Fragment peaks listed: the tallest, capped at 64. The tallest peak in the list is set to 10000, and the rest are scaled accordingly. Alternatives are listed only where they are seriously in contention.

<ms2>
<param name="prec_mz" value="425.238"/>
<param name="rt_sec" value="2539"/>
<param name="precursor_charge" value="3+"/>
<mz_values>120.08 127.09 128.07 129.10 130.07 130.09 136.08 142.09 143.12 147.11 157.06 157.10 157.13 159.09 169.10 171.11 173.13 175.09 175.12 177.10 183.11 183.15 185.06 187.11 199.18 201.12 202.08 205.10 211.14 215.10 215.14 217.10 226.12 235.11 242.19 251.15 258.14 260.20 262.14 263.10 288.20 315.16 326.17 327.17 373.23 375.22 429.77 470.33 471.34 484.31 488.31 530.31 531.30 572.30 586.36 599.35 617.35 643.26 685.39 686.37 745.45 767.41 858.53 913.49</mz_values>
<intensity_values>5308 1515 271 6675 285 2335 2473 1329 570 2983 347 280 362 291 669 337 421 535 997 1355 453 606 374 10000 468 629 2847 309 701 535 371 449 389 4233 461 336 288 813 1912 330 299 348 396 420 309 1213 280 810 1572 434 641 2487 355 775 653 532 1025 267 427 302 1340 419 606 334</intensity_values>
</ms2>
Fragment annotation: y1 147.11 | y2 262.14 | y3 375.22 | y4 488.31 | y5 617.35 | y6 745.45 | y6++ 373.23 | y7 858.53 | y7++ 429.77 | y9++ 530.31 | b2 215.10 | y1-H2O 129.10 | y1-NH3 130.09 | y5-H2O 599.35 | a2 187.11 | int SNL 315.16 | int LKEI 484.31
Best hit: DVSNLKEILDK (99%)
Mods: none
Monoisotopic mass: 1272.6925 Da
Matched intensity: 47%
Backbone bonds with an ion: 8 of 10
Order not shown by the fragments: D1-V2, S3-N4

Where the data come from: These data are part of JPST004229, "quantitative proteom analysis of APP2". Species: Arabidopsis thaliana. The protease used was trypsin. MS instrument: Orbitrap Exploris 480 | fragmentation: HCD.